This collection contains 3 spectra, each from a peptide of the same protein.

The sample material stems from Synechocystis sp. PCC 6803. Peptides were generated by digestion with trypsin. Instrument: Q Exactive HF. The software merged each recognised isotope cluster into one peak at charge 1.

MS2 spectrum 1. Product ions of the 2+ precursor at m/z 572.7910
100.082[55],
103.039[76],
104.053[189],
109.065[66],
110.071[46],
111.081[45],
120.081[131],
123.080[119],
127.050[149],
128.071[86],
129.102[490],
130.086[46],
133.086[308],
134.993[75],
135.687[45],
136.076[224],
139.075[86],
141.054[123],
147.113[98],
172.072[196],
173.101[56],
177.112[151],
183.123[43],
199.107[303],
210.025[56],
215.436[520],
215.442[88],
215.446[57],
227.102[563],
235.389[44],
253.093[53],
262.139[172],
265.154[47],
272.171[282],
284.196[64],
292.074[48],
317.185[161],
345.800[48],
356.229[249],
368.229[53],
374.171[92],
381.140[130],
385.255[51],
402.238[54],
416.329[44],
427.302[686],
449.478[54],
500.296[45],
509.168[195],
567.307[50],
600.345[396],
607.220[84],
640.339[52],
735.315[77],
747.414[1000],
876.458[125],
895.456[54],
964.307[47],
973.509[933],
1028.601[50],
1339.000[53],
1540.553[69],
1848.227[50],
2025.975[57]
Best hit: GNPEFTNLPR
Confidence in the match: 0.99
Peak labels:
100.082[55] unknown,
103.039[76] unknown,
104.053[189] unknown,
109.065[66] unknown,
110.071[46] unknown,
111.081[45] unknown,
120.081[131] imm. F,
123.080[119] unknown,
127.050[149] unknown,
128.071[86] unknown,
129.102[490] unknown,
130.086[46] unknown,
133.086[308] unknown,
134.993[75] unknown,
135.687[45] unknown,
136.076[224] unknown,
139.075[86] unknown,
141.054[123] unknown,
147.113[98] unknown,
172.072[196] b2,
173.101[56] unknown,
177.112[151] unknown,
183.123[43] unknown,
199.107[303] unknown,
210.025[56] unknown,
215.436[520] unknown,
215.442[88] unknown,
215.446[57] unknown,
227.102[563] unknown,
235.389[44] unknown,
253.093[53] unknown,
262.139[172] unknown,
265.154[47] unknown,
272.171[282] y2,
284.196[64] unknown,
292.074[48] unknown,
317.185[161] unknown,
345.800[48] unknown,
356.229[249] unknown,
368.229[53] y3-NH3,
374.171[92] int. PEF,
381.140[130] b4-NH3,
385.255[51] y3,
402.238[54] unknown,
416.329[44] unknown,
427.302[686] unknown,
449.478[54] unknown,
500.296[45] unknown,
509.168[195] unknown,
567.307[50] unknown,
600.345[396] y5,
607.220[84] unknown,
640.339[52] unknown,
735.315[77] unknown,
747.414[1000] y6,
876.458[125] y7,
895.456[54] unknown,
964.307[47] unknown,
973.509[933] y8,
1028.601[50] unknown,
1339.000[53] unknown,
1540.553[69] unknown,
1848.227[50] unknown,
2025.975[57] unknown

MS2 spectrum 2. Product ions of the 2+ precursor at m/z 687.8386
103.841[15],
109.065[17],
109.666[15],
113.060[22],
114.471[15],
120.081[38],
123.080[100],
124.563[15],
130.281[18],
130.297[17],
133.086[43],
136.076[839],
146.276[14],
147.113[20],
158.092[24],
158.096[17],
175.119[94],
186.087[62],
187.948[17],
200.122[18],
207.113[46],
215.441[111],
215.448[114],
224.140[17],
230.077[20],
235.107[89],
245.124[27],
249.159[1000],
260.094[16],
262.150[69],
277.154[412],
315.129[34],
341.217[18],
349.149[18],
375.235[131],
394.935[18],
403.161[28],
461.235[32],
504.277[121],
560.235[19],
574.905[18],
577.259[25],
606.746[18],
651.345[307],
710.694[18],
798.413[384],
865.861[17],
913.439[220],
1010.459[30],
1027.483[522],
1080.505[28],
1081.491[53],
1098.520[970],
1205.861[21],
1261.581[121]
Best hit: LYANDFFELSR
Confidence in the match: 0.99
Peak labels:
103.841[15] unknown,
109.065[17] unknown,
109.666[15] unknown,
113.060[22] unknown,
114.471[15] unknown,
120.081[38] imm. F,
123.080[100] unknown,
124.563[15] unknown,
130.281[18] unknown,
130.297[17] unknown,
133.086[43] unknown,
136.076[839] imm. Y,
146.276[14] unknown,
147.113[20] unknown,
158.092[24] y1-NH3,
158.096[17] unknown,
175.119[94] y1,
186.087[62] int. AN,
187.948[17] unknown,
200.122[18] unknown,
207.113[46] int. YA-CO,
215.441[111] unknown,
215.448[114] unknown,
224.140[17] unknown,
230.077[20] int. ND,
235.107[89] int. YA,
245.124[27] y2-NH3,
249.159[1000] a2,
260.094[16] unknown,
262.150[69] y2,
277.154[412] b2,
315.129[34] unknown,
341.217[18] unknown,
349.149[18] int. YAN,
375.235[131] y3,
394.935[18] unknown,
403.161[28] unknown,
461.235[32] unknown,
504.277[121] y4,
560.235[19] b5-NH3,
574.905[18] unknown,
577.259[25] b5,
606.746[18] unknown,
651.345[307] y5,
710.694[18] unknown,
798.413[384] y6,
865.861[17] unknown,
913.439[220] y7,
1010.459[30] y8-NH3,
1027.483[522] y8,
1080.505[28] y9-H2O,
1081.491[53] y9-NH3,
1098.520[970] y9,
1205.861[21] unknown,
1261.581[121] y10

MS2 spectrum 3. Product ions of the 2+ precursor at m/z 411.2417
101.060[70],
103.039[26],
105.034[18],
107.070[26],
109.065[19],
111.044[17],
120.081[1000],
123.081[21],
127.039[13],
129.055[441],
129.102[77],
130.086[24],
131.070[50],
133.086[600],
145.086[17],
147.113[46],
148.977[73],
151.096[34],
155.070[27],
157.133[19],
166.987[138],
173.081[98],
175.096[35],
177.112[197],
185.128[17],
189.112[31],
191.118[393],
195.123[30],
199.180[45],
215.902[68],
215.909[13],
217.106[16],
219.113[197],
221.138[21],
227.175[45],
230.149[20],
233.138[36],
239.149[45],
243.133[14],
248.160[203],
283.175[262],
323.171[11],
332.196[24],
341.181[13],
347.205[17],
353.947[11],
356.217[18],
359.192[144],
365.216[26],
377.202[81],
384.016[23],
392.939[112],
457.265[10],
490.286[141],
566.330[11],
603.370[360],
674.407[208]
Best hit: FALIETK
Confidence in the match: 0.99
Peak labels:
101.060[70] unknown,
103.039[26] unknown,
105.034[18] unknown,
107.070[26] unknown,
109.065[19] unknown,
111.044[17] unknown,
120.081[1000] imm. F,
123.081[21] unknown,
127.039[13] unknown,
129.055[441] unknown,
129.102[77] y1-H2O,
130.086[24] y1-NH3,
131.070[50] unknown,
133.086[600] unknown,
145.086[17] unknown,
147.113[46] y1,
148.977[73] unknown,
151.096[34] unknown,
155.070[27] unknown,
157.133[19] int. AL-CO,
166.987[138] unknown,
173.081[98] unknown,
175.096[35] unknown,
177.112[197] unknown,
185.128[17] int. AL,
189.112[31] unknown,
191.118[393] a2,
195.123[30] unknown,
199.180[45] int. LI-CO,
215.902[68] unknown,
215.909[13] unknown,
217.106[16] unknown,
219.113[197] b2,
221.138[21] unknown,
227.175[45] int. LI,
230.149[20] y2-H2O,
233.138[36] unknown,
239.149[45] unknown,
243.133[14] int. IE,
248.160[203] y2,
283.175[262] unknown,
323.171[11] unknown,
332.196[24] b3,
341.181[13] unknown,
347.205[17] unknown,
353.947[11] unknown,
356.217[18] int. LIE,
359.192[144] y3-H2O,
365.216[26] unknown,
377.202[81] y3,
384.016[23] unknown,
392.939[112] unknown,
457.265[10] int. LIET,
490.286[141] y4,
566.330[11] unknown,
603.370[360] y5,
674.407[208] y6

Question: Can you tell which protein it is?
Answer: Ferredoxin--nitrite reductase (nirA, Q55366).

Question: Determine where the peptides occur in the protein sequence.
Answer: GNPEFTNLPR (164-173), LYANDFFELSR (324-334), FALIETK (396-402).

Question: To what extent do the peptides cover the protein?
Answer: 28 of 502 residues (6%).